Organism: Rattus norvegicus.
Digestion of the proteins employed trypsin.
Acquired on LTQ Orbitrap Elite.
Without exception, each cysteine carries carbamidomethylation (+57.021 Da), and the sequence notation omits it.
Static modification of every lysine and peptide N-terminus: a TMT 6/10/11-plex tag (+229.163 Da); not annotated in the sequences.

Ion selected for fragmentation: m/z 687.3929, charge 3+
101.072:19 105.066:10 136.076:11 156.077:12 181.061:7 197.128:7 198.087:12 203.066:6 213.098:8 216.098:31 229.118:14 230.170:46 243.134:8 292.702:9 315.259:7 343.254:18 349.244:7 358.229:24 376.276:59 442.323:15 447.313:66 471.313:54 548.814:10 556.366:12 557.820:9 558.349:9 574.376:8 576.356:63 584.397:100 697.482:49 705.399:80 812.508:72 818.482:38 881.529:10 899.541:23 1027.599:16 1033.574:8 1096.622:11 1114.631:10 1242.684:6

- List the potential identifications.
  QLLLDSQSQLEEAK, 99%

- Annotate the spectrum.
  {"584.397": "b3", "705.399": "y4", "812.508": "b5", "447.313": "y2", "576.356": "y3", "376.276": "y1", "471.313": "b2", "697.482": "b4", "230.170": "whole tag", "818.482": "y5", "216.098": "SQ internal", "358.229": "b1", "899.541": "b6", "101.072": "immonium Q", "1027.599": "b7", "229.118": "LD internal", "198.087": "SQ-H2O internal", "1096.622": "b8-H2O", "1114.631": "b8", "881.529": "b6-H2O", "558.349": "y3-H2O", "1033.574": "y7", "243.134": "LE internal", "203.066": "DS internal", "1242.684": "b9"}

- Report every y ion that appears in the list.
  y1, y2, y3, y4, y5 and y7.